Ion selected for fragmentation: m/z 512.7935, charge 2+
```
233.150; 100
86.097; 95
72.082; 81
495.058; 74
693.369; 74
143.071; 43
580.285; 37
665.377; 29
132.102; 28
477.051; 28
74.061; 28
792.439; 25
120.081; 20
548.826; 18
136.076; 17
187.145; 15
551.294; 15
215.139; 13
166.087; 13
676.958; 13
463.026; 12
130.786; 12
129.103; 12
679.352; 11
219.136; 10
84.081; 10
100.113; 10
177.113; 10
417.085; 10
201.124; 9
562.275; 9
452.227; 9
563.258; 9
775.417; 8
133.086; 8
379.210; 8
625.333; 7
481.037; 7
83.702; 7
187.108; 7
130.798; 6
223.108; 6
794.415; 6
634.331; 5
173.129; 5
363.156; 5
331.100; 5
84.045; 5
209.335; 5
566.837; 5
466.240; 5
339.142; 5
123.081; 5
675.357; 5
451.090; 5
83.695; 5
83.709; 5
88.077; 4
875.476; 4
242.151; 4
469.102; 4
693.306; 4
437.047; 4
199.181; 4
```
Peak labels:
| m/z | ion |
|---|---|
| 72.08 | imm(V) |
| 74.06 | imm(T) |
| 84.05 | imm(Q-NH3) |
| 86.10 | imm(L/I) |
| 132.10 | y1 |
| 173.13 | internal VT-CO |
| 201.12 | internal VT |
| 215.14 | y2-H2O |
| 233.15 | y2 |
| 242.15 | b2 |
| 339.14 | internal HSN |
| 379.21 | b3 |
| 452.23 | internal HSNI |
| 466.24 | b4 |
| 562.28 | b5-H2O |
| 563.26 | b5-NH3 |
| 580.29 | b5 |
| 665.38 | a6 |
| 675.36 | b6-H2O |
| 693.37 | b6 |
| 775.42 | b7-NH3 |
| 792.44 | b7 |
| 875.48 | b8-H2O |
First choice: IQHSNIVTL (prob. 99%)
Formula: C45H77N13O14 | Calculated monoisotopic mass: 1023.5713 Da | Mass error: +1.1 ppm | Intensity explained: 56% | Bond coverage: 7 of 8 | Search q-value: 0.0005 | Residues the ladder does not order: I1-Q2

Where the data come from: Sample organism: Homo sapiens. The sample: material: leukemic blasts; clinical group: acute myeloid leukemia; extract: MHC class I peptides. The workflow contained no protease digestion step. Acquired on Q Exactive HF.